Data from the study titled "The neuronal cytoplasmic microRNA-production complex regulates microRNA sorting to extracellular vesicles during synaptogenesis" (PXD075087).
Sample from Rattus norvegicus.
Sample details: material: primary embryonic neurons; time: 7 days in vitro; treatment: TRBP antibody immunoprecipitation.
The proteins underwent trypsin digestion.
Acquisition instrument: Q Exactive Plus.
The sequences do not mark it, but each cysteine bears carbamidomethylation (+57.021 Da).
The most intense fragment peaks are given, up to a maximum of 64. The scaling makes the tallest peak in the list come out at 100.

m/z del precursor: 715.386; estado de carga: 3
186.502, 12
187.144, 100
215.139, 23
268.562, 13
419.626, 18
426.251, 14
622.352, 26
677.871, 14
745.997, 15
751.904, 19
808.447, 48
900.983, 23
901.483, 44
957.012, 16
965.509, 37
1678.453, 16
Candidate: TLEGQLMQHSGLGIPRPGPR
ID confidence: highly likely
Modified residues: none | Theoretical neutral mass: 2143.1320 Da | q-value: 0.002 | Protein's organism: Rattus norvegicus | Measured neutral mass: 2143.136 Da | Stretches of unproven order: T1-L2, G4-Q5, M7-Q8, H9-R16, P17-R20
Interpreted peaks:
a2	187.144
y15 2+	808.447
y17 2+ 13C	901.483
y18 2+	965.509
y12 2+	622.352
b2	215.139
y17 2+	900.983
y14 2+	751.904
y13-NH3 2+	677.871
y4	426.251